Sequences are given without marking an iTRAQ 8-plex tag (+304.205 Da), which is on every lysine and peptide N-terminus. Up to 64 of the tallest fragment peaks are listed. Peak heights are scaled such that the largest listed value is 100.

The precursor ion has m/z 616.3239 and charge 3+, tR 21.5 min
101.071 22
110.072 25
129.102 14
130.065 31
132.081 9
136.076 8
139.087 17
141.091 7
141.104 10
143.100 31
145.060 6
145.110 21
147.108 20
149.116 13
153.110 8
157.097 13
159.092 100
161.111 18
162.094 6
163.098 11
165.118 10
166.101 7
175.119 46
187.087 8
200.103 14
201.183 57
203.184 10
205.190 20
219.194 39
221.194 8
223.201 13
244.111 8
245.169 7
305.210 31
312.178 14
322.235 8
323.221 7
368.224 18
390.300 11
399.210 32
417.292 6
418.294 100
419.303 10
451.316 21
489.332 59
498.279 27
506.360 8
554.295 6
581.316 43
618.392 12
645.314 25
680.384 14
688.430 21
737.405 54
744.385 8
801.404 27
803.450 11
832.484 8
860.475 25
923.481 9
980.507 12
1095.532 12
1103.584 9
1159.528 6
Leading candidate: LAQAN[Deamidated]GWGVM[Oxidation]VSHR, 99%
Modifications: deamidation on N5 and oxidation on M10; Molecular formula: C73[13C]7H127N24[15N]O23S; Bonds covered: 12 of 13; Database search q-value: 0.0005; Observed mass: 1845.950 Da; Order not fixed by the main ion series: Q3-A4
Ion assignments:
175.119 y(1)
312.178 y(2)
399.210 y(3)
498.279 y(4)
645.314 y(5)
744.385 y(6)
801.404 y(7)
1159.528 y(10)
418.294 b(1)
489.332 b(2)
688.430 b(4)
803.450 b(5)
860.475 b(6)
1103.584 b(8)
581.316 y(5)-CH4SO
680.384 y(6)-CH4SO
737.405 y(7)-CH4SO
923.481 y(8)-CH4SO
980.507 y(9)-CH4SO
1095.532 y(10)-CH4SO
390.300 a(1)
832.484 a(6)
129.102 GV-CO internal
157.097 GV internal
200.103 AQ internal
101.071 immonium Q
110.072 immonium H
159.092 immonium W
305.210 tag ion

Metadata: Sampled organism(s): Acanthochromis polyacanthus. Digestion: trypsin. Acquisition instrument: Q Exactive HF.